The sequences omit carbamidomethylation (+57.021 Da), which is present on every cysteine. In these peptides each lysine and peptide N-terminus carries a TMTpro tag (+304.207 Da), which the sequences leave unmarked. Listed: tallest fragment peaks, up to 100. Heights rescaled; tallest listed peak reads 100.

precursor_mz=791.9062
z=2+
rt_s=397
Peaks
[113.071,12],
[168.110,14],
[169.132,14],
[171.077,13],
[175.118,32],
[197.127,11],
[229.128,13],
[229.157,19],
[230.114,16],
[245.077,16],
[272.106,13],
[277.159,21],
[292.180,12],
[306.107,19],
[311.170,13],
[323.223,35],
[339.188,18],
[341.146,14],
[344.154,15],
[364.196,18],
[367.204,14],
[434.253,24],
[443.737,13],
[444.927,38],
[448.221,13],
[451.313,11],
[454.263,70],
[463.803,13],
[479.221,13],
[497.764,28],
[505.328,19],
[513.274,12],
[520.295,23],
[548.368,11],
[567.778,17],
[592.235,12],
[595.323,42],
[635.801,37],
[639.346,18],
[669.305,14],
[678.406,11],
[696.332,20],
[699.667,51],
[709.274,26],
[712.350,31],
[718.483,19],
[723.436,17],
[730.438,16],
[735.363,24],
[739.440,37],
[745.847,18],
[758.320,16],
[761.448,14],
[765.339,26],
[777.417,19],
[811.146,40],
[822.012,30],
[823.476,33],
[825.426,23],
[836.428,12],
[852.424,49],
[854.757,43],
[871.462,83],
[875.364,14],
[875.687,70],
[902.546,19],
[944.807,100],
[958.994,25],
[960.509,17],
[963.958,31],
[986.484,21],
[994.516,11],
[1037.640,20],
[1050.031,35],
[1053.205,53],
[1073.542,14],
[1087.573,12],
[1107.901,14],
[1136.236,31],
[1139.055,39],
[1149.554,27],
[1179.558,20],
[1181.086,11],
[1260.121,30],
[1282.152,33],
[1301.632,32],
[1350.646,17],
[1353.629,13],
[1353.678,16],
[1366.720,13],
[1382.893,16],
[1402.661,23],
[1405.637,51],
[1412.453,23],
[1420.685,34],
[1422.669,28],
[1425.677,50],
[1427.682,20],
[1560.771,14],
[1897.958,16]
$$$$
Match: EYDIYVSYAR (90%)
Theoretical neutral mass: 1581.8000 Da
Intensity explained: 13%
Backbone bonds with an ion: 7 of 9
Protein: Interleukin-1 receptor accessory protein (IL1RAP, Q9NPH3)
Location: 404-413
Order not fixed by the main ion series: S7-A9
Peaks accounted for: 175.118 [y1]; 229.128 [y2-NH3]; 434.253 [b1]; 479.221 [y4-NH3]; 595.323 [y5]; 712.350 [b3]; 825.426 [b4]; 871.462 [y7]; 986.484 [y8]; 1087.573 [b6]; 1149.554 [y9]

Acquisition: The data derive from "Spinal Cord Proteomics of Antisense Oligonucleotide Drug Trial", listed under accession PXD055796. Organism: Homo sapiens. Sample conditions: run type: fraction series; material: spinal cord tissue; extract: high-pH reversed-phase peptide fraction; fraction: 62. Proteolysis: trypsin. Fragmentation by HCD; spectra measured on Orbitrap Astral.